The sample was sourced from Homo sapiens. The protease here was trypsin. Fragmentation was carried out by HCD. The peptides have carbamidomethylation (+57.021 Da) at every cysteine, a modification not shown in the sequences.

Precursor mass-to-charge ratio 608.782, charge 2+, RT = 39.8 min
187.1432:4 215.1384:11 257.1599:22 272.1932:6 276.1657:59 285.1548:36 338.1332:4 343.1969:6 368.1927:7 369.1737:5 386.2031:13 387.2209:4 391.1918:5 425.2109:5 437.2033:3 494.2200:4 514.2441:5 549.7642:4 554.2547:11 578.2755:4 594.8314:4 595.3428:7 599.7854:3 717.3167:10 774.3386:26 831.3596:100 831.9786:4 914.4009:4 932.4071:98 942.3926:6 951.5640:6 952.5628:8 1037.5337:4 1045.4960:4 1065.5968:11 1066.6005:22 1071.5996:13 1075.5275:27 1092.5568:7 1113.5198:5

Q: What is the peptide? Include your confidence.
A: (carb)-GALTGGYYDTR (confidence 0.99)

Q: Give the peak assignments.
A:
* 276.1657 = y2
* 391.1918 = y3
* 554.2547 = y4
* 717.3167 = y5
* 774.3386 = y6
* 831.3596 = y7
* 932.4071 = y8
* 1045.4960 = y9
* 285.1548 = b3
* 386.2031 = b4
* 914.4009 = y8-H2O
* 514.2441 = y9-H2O^2
* 549.7642 = y10-H2O^2
* 368.1927 = b4-H2O
* 425.2109 = b5-H2O
* 257.1599 = a3
* 187.1432 = int LT-CO
* 215.1384 = int LT
* 343.1969 = int ALTG

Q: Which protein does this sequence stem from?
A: Structural maintenance of chromosomes protein 3 (SMC3, Q9UQE7), residues 662 to 672.